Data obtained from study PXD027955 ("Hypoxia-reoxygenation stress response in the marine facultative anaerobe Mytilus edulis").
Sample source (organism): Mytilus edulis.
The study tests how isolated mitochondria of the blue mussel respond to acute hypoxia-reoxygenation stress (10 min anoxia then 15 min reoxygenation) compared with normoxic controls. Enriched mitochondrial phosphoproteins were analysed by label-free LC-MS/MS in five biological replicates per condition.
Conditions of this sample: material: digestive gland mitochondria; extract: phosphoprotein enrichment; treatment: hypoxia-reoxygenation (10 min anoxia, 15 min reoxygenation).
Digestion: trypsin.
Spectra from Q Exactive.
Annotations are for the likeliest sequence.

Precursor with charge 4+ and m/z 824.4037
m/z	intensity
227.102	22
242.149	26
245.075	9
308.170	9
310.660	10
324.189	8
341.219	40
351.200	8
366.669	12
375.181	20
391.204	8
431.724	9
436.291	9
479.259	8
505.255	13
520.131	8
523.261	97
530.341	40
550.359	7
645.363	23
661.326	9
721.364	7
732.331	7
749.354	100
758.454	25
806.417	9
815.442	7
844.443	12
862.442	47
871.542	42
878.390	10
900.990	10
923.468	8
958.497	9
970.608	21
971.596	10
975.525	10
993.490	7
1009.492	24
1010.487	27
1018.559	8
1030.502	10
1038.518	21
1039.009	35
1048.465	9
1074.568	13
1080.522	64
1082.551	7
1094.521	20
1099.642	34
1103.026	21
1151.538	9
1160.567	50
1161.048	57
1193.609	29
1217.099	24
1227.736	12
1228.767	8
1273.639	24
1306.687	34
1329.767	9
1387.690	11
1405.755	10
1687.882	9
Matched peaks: y4 = 530.341, y5 = 645.363, y6 = 758.454, y7 = 871.542, y8 = 970.608, y9 = 1099.642, y10 = 1227.736, y14 = 1687.882, y14^2 = 844.443, y15^2 = 900.990, y16^2 = 958.497, y17^2 = 1038.518, y18^2 = 1103.026, y19^2 = 1160.567, y20^2 = 1217.099, y21^2 = 1273.639, b3 = 308.170, b5 = 523.261, b6^2 = 310.660, b7 = 749.354, b7^2 = 375.181, b8 = 862.442, b8^2 = 431.724, b9 = 975.525, y18-NH3^2 = 1094.521, y19-H2O^2 = 1151.538, b4-H2O = 391.204, b5-H2O = 505.255, b7-NH3 = 732.331, b7-NH3^2 = 366.669, b9-H2O^2 = 479.259, a7 = 721.364, int(PE) = 227.102, int(DE) = 245.075, int(DEC(cam)D) = 520.131
Candidates:
- HAVTNPEILDEC(cam)DIDDETKEVLIDNIKR - 90%
Modified residues: carbamidomethylation on C12
Calculated monoisotopic mass: 3293.6086 Da
Precursor error: -6.9 ppm
From protein: Eukaryotic translation initiation factor 2 subunit 1 (MEDL_47404, A0A8S3TTB9)
Residues: 134-161
Organism: Mytilus edulis